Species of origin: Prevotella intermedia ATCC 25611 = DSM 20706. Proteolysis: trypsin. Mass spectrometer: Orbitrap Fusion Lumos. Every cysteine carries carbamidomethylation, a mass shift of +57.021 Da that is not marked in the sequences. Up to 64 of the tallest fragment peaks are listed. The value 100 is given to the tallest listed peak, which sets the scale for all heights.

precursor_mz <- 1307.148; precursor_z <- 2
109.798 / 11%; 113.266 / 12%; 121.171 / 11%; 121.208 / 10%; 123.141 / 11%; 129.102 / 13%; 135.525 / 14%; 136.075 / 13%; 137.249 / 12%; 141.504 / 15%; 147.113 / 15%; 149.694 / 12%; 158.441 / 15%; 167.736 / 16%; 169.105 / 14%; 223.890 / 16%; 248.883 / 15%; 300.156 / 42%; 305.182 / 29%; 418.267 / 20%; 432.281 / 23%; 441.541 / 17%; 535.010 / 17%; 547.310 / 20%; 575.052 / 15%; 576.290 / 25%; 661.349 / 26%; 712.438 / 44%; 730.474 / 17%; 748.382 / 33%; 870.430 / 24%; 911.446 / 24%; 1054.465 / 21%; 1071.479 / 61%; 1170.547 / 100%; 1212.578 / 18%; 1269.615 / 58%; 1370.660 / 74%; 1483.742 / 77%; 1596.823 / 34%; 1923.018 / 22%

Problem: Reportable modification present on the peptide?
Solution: Affirmative: oxidation on M9.

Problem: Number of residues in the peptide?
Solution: Peptide length = 23 residues.

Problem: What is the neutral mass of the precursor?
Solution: It comes to 2612.281 Da, via (m/z − 1.00728) × 2.

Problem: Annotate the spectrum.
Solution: 129.10: y1-H2O | 136.08: immonium Y | 147.11: y1 | 300.16: b3 | 305.18: y3 | 418.27: y4 | 547.31: y5 | 661.35: y6 | 748.38: y7 | 870.43: b8 | 911.45: y8 | 1071.48: y9 | 1170.55: y10 | 1269.62: y11 | 1370.66: y12 | 1483.74: y13 | 1596.82: y14

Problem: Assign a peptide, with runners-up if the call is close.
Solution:
  ALDLSQNQM[+15.9949]ILTVVCYSNELSAK - very strong

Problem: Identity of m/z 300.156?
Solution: m/z 300.156, ion b3, the first 3 residues (ALD), charge 1+.

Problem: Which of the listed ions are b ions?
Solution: b3 and b8.

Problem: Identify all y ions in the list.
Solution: y1, y3, y4, y5, y6, y7, y8, y9, y10, y11, y12, y13 and y14.

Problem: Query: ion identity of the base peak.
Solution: The signal at m/z 1170.547 is annotated y10: the last 10 residues (VCYSNELSAK), charge 1+.